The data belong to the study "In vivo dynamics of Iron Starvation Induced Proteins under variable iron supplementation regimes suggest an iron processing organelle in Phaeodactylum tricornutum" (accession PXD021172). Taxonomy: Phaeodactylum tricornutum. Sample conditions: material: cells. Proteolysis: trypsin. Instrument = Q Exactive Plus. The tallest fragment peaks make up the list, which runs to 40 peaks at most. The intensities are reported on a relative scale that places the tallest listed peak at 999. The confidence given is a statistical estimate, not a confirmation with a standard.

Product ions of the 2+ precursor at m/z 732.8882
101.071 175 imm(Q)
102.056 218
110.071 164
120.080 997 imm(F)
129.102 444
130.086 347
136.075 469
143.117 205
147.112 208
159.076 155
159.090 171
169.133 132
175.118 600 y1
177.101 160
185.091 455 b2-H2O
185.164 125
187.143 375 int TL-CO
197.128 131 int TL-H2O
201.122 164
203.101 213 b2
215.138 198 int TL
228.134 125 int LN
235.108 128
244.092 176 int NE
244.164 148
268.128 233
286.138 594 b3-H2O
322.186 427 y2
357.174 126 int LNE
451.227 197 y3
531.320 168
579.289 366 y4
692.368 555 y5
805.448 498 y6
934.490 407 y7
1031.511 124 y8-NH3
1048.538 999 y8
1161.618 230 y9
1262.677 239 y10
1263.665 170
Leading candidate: TTTLNELLQEFR [near certain, 99%]
Mods: none
Monoisotopic mass: 1463.7620 Da
Mass error: -0.1 ppm
Bond coverage: 10 of 11
Species: Phaeodactylum tricornutum
Stretches of unproven order: none